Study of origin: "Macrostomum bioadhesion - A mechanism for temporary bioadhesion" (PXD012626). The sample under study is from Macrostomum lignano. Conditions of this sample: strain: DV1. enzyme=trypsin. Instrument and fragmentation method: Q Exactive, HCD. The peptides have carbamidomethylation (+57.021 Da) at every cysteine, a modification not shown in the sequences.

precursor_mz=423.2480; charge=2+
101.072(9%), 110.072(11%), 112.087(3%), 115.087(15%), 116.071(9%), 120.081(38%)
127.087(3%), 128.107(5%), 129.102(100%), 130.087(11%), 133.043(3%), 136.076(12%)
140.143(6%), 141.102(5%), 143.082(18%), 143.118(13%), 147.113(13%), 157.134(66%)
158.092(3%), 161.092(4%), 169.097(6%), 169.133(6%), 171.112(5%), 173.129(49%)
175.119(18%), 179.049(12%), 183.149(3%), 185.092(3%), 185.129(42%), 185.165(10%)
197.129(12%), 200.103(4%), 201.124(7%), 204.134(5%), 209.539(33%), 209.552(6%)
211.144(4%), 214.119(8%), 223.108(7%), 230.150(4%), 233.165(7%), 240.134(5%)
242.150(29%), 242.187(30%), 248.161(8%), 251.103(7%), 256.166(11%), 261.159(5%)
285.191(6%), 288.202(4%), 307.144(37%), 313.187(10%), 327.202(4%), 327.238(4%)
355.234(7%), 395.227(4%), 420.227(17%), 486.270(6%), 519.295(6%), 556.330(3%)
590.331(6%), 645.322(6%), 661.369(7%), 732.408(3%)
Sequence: LAAAVLKC (99%)
Modifications: only the fixed ones; Precursor error: -3.1 ppm; Share of listed intensity explained: 33%; Bonds covered: 7 of 7; Observed mass: 844.481 Da; Stretches of unproven order: none
Explained peaks:
179.049 y1+
307.144 y2+
420.227 y3+
519.295 y4+
590.331 y5+
661.369 y6+
732.408 y7+
185.129 b2+
256.166 b3+
327.202 b4+
157.134 a2+
214.119 internal AAA
242.150 internal AAV
313.187 internal AAAV
355.234 internal AAVL
133.043 imm(C(cam))